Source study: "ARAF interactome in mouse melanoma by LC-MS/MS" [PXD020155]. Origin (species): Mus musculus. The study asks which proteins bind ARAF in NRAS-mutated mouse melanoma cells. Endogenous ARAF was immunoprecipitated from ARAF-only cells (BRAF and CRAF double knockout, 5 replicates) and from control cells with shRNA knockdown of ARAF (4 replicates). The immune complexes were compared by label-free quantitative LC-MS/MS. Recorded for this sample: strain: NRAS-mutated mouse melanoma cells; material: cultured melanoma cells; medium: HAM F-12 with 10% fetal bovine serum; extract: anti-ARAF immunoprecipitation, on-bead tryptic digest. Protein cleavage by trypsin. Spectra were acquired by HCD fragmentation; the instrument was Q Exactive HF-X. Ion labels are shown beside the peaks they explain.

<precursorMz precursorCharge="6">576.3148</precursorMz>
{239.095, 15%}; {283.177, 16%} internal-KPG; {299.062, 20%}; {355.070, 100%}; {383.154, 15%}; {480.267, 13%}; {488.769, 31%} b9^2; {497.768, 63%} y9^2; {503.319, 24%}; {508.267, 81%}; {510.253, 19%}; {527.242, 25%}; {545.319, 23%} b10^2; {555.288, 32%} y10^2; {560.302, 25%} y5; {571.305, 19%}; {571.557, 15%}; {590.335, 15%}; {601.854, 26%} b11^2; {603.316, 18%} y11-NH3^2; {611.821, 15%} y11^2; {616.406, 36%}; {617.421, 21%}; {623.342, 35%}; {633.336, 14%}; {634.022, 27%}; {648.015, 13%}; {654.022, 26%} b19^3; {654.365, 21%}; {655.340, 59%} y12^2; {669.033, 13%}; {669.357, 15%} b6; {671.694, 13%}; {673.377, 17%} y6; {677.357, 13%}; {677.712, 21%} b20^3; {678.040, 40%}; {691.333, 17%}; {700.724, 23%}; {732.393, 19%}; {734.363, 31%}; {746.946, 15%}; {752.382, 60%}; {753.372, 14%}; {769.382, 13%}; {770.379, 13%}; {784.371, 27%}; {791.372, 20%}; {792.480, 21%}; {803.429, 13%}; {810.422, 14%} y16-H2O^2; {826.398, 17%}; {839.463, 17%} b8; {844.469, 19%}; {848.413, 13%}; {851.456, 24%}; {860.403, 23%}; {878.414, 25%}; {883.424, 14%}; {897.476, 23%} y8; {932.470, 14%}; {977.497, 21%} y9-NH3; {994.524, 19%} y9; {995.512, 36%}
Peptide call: RTSPQVLGHILKPGTTESGALSLDPSHIGDLQK
ID confidence: 0.90
Theoretical neutral mass: 3451.8423 Da | Matched intensity: 31% | Bond coverage: 14 of 32 | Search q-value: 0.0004